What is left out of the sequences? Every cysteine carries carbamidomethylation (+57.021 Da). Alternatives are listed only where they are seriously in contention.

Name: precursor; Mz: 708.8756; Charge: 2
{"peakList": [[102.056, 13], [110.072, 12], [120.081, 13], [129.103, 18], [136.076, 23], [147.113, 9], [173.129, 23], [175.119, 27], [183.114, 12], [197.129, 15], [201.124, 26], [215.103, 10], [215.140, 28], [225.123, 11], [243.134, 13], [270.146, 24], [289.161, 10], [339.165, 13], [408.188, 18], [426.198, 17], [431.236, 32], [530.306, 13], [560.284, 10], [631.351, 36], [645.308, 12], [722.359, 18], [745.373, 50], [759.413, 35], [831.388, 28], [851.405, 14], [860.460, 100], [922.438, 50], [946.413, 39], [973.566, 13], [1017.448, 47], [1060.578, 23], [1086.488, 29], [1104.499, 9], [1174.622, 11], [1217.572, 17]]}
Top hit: ELNSLTQTVAANR (very strong)
Modifications: none
Molecular formula: C58H101N19O22
Cleavages seen: 9 of 12
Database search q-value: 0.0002
Order not fixed by the main ion series: E1-L2, S4-L5
Ion assignments: 860.460: y8; 631.351: y6; 759.413: y7; 431.236: y4; 215.140: a2; 175.119: y1; 201.124: SL internal; 1060.578: y10; 173.129: SL-CO internal; 426.198: b4-H2O; 243.134: b2; 530.306: y5; 339.165: b3-H2O; 102.056: a1; 183.114: SL-H2O internal; 225.123: b2-H2O; 1174.622: y11; 289.161: y2

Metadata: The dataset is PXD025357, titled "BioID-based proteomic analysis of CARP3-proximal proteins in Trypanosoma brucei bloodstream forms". Sample origin: Trypanosoma brucei. Sample details: material: cells; time: bloodstream form. Enzyme: trypsin. The peptides were measured on Q Exactive. Processing: isotope clusters collapsed and converted to charge 1; other peaks left as measured.